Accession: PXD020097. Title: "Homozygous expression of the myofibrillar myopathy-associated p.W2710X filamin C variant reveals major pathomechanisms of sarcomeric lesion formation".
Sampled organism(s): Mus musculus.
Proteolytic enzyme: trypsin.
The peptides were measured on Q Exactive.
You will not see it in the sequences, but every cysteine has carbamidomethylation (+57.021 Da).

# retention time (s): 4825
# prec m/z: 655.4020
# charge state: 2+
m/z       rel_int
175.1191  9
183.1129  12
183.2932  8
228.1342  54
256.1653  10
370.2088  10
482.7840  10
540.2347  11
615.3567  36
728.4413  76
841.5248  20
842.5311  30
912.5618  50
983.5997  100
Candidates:
#1 AGVVAALLNVNLR (0.99)
Modifications: none | Chemical formula: C58H104N18O16 | Theoretical neutral mass: 1308.7878 Da | Error: +1.3 ppm | Cleavages seen: 7 of 12 | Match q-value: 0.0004 | Protein match: Long-chain fatty acid transport protein 1 (Slc27a1, Q60714) | Position in protein: 151-163 | Order not fixed by the main ion series: A1-V3, N9-L12
Annotation:
175.12  y1
228.13  b3
256.17  internal GVV
615.36  y5
728.44  y6
841.52  y7
912.56  y8
983.60  y9